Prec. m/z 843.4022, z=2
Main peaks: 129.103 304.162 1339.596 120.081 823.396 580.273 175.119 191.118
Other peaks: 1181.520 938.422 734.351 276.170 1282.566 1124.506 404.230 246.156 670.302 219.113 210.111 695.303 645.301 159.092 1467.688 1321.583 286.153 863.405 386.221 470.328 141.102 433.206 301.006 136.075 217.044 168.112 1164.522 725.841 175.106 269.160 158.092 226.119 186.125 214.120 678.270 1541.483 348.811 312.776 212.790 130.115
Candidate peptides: {"AFKGTGWDKDFEER": "99%"}
Mods: none
Monoisotopic mass: 1684.7845 Da
Precursor mass error: +3.1 ppm
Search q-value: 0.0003
Organism: Nitrospira moscoviensis
Neutral mass: 1684.790 Da
Annotated peaks: 120.081 (F immonium) | 158.092 (y1-NH3) | 159.092 (W immonium) | 175.119 (y1) | 186.125 (int KG) | 191.118 (a2) | 219.113 (b2) | 276.170 (int FK) | 286.153 (y2-H2O) | 304.162 (y2) | 386.221 (b4-H2O) | 404.230 (b4) | 433.206 (y3) | 580.273 (y4) | 670.302 (y11^2) | 678.270 (y5-NH3) | 695.303 (y5) | 725.841 (y12-NH3^2) | 734.351 (y12^2) | 823.396 (y6) | 863.405 (b8) | 938.422 (y7) | 1124.506 (y8) | 1181.520 (y9) | 1282.566 (y10) | 1321.583 (y11-H2O) | 1339.596 (y11) | 1467.688 (y12)

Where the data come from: Organism(s): Nitrospira moscoviensis. Conditions of this sample: strain: M-1; genome: NZ_CP011801.1; material: cells; medium: NOB mineral salts medium with nitrite; setting: membrane bioreactor, steady state; extract: membrane protein fraction (DDM solubilised). Digestion: trypsin. Which instrument? Q Exactive.